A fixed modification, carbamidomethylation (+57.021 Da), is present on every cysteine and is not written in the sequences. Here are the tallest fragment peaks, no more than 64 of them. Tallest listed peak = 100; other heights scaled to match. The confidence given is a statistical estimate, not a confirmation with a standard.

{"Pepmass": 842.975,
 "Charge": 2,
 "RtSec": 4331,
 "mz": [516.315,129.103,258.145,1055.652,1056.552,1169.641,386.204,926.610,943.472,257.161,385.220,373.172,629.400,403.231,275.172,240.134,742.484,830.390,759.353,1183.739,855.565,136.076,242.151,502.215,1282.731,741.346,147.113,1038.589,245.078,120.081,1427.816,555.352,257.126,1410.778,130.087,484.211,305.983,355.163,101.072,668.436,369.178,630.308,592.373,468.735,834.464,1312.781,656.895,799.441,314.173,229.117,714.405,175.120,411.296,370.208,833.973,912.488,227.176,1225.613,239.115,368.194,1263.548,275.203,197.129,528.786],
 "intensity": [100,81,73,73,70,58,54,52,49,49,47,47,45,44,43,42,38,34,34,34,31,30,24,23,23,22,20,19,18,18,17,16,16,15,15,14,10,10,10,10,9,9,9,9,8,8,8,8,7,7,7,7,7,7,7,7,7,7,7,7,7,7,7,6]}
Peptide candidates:
- SGIDEKEALLILQQK: 0.50
- SGIDEKEALIILQQK: 0.50
The sequence fits with Ile and with Leu.
Fragment annotation (first sequence):
- 101.072: immonium Q
- 129.103: y1-18
- 130.087: y1-17
- 147.113: y1
- 227.176: internal-LL
- 229.117: internal-ID
- 240.134: b3-18
- 242.151: internal-LQ
- 245.078: internal-DE
- 257.126: internal-QQ
- 257.161: y2-18
- 258.145: b3
- 275.172: y2
- 314.173: internal-EAL
- 355.163: b4-18
- 370.208: internal-LQQ
- 373.172: b4
- 385.220: y3-18
- 386.204: y3-17
- 403.231: y3
- 411.296: internal-ALLI
- 484.211: b5-18
- 502.215: b5
- 516.315: y4
- 528.786: b10(2+)
- 592.373: y10(2+)
- 629.400: y5
- 630.308: b6
- 656.895: y11(2+)
- 714.405: y12(2+)
- 741.346: b7-18
- 742.484: y6
- 759.353: b7
- 830.390: b8
- 833.973: p-18(2+)
- 834.464: p-17(2+)
- 855.565: y7
- 926.610: y8
- 943.472: b9
- 1055.652: y9
- 1056.552: b10
- 1169.641: b11
- 1183.739: y10
- 1282.731: b12
- 1312.781: y11
- 1410.778: b13
- 1427.816: y12

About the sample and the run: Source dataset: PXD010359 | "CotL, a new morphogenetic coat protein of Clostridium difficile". Origin (species): Clostridioides difficile 630. Experimental condition: strain: 630; material: spores; extract: total spore proteins, urea 8 M. The peptides result from digestion with trypsin. Instrument and fragmentation method: Q Exactive HF, HCD.